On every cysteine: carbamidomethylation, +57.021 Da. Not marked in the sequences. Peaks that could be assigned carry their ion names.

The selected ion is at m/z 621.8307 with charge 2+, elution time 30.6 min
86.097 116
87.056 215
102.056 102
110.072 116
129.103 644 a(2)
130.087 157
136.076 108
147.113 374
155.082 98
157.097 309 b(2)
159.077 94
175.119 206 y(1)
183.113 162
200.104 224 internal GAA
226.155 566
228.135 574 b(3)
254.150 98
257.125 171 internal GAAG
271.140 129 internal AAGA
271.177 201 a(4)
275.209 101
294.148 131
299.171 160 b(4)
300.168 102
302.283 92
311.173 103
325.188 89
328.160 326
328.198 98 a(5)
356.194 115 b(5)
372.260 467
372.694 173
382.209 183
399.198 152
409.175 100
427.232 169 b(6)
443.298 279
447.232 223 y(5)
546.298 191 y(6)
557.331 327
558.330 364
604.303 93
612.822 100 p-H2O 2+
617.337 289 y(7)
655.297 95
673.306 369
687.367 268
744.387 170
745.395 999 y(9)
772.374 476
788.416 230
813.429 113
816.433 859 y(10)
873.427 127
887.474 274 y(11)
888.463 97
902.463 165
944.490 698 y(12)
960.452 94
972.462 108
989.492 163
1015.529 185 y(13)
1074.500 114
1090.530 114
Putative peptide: VGAAGAAGAAVGAGSR
Confidence in the match: 0.99
Also possible: nothing close
Mods: none
Chemical formula: C50H87N19O18
Precursor error: -0.6 ppm
Explained intensity: 46%
Bonds covered: 10 of 15
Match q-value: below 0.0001
Taxon: Ectocarpus siliculosus
Observed mass: 1241.647 Da
Order not shown by the fragments: V1-G2, G8-A9, G12-S15

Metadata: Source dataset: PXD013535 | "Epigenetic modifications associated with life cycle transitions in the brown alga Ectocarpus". Sample organism: Ectocarpus siliculosus. Sample conditions: strain: Ec32; material: histones from isolated nuclei; extract: acid-extracted histones, SDS-PAGE gel band, protease digest. Protein cleavage by trypsin. Which instrument and fragmentation? Q Exactive HF-X and HCD.